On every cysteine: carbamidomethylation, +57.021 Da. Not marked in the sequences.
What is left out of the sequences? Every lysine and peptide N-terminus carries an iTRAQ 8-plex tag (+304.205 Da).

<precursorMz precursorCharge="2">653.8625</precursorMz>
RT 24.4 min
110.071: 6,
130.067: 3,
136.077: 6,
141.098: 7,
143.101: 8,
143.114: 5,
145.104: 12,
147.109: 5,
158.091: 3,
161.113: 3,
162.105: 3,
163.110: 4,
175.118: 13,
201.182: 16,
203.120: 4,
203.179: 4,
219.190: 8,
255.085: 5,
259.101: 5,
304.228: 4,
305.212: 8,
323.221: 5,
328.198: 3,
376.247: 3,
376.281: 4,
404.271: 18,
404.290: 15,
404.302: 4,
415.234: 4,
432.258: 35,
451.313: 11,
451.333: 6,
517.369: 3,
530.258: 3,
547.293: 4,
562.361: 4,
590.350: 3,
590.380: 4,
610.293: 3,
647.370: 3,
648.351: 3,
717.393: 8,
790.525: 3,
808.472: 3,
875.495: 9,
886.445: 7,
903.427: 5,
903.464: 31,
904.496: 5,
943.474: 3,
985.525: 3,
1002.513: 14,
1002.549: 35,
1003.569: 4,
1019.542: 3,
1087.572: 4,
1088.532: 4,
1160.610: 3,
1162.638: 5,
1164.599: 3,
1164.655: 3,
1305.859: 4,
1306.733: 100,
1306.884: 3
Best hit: VWGIDSGIR
Confidence in the match: 0.99
Other candidates: none
PTMs: only the fixed ones
Chemical formula: C52[13C]7H95N16[15N]O16
Calculated mass: 1305.7348 Da
Intensity explained: 47%
Bonds covered: 7 of 8
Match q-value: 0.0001
Residues the ladder does not order: S6-G7
Identified fragments:
- y1, 175.118
- y4, 432.258
- y5, 547.293
- y7, 717.393
- y8, 903.464
- b2, 590.350
- b3, 647.370
- b5, 875.495
- b7, 1019.542
- y1-NH3, 158.091
- y3-NH3, 328.198
- y4-NH3, 415.234
- y5-NH3, 530.258
- y8-NH3, 886.445
- a1, 376.281
- a2, 562.361
- precursor, 1306.733
- tag ion, 305.212

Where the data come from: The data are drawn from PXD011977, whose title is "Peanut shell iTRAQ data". Origin (species): Arachis hypogaea. Sample details: run type: fraction series; material: shell; extract: high-pH reversed-phase peptide fraction; itraq channels: mixed treatment conditions. The proteins underwent trypsin digestion. MS used: TripleTOF 5600.